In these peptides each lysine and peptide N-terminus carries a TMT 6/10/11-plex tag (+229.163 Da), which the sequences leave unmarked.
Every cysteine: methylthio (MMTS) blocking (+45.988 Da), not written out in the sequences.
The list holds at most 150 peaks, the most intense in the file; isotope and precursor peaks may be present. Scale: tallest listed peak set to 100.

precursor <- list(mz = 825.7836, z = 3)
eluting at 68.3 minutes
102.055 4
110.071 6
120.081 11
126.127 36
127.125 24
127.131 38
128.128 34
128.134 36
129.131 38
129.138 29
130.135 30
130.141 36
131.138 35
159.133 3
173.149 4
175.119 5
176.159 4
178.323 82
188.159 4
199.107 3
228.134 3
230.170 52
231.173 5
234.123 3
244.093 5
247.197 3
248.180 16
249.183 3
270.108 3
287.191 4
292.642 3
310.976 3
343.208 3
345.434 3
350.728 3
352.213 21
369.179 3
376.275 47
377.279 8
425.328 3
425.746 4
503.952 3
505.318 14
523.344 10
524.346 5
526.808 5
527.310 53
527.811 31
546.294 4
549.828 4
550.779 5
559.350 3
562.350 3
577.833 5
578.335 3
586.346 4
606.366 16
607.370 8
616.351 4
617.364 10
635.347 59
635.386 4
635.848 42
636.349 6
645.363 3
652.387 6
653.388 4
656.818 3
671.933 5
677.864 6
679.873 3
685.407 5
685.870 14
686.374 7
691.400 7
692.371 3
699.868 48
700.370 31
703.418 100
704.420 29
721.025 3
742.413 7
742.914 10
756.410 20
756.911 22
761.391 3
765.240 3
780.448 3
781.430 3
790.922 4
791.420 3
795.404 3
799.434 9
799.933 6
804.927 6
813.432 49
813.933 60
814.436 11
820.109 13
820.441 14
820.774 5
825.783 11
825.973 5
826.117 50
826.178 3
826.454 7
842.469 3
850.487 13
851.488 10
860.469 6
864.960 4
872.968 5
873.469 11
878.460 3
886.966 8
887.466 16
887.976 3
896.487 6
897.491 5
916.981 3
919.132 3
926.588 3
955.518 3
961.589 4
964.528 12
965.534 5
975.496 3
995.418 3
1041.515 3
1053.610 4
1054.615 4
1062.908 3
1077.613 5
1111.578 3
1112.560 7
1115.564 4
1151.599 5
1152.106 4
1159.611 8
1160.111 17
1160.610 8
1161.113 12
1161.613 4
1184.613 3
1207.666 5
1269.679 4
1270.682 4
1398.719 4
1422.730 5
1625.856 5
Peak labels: y1 = 376.275, y2 = 505.318, y3 = 606.366, y4 = 703.418, y4^2 = 352.213, y5 = 850.487, y5^2 = 425.746, y6 = 964.528, y7 = 1077.613, y10 = 1422.730, b1 = 287.191, b5 = 1053.610, b5^2 = 527.310, b6^2 = 577.833, b7 = 1269.679, b7^2 = 635.347, b8 = 1398.719, b8^2 = 699.868, b9^2 = 756.410, b10 = 1625.856, b10^2 = 813.432, b11^2 = 886.966, y4-H2O = 685.407, y4-H2O^2 = 343.208, b11-NH3^2 = 878.460, parent-NH3^3 = 820.109, parent^3 = 825.783, int PT = 199.107, int LN = 228.134, imm. E = 102.055, imm. F = 120.081, tag ion = 230.170, tag reporter = 126.127, tag reporter = 127.125, tag reporter = 127.131, tag reporter = 128.128, tag reporter = 128.134, tag reporter = 129.131, tag reporter = 129.138, tag reporter = 130.135, tag reporter = 130.141, tag reporter = 131.138, tag ion iso1 = 231.173, y1 iso1 = 377.279, b5^2 iso1 = 527.811, b6^2 iso1 = 578.335, y3 iso1 = 607.370, b7^2 iso1 = 635.848, b7^2 iso2 = 636.349, b8^2 iso1 = 700.370, y4 iso1 = 704.420, b9^2 iso1 = 756.911, b10^2 iso1 = 813.933, b10^2 iso2 = 814.436, parent-NH3^3 iso1 = 820.441, parent-NH3^3 iso2 = 820.774, y5 iso1 = 851.488, b11^2 iso1 = 887.466, b11^2 iso2 = 887.976, y6 iso1 = 965.534, b5 iso1 = 1054.615, b7 iso1 = 1270.682
Likeliest peptide: GFKFDTDELNFPTEK
Estimated confidence: 0.99
Modifications: only the fixed ones; Calculated mass: 2474.3302 Da; Precursor error: -0.5 ppm; Matched intensity: 69%; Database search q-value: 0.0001; Species: Mus musculus; Measured neutral mass: 2474.329 Da

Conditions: Organism(s): Mus musculus. Digest: trypsin. Instrument of acquisition: Orbitrap Fusion Lumos.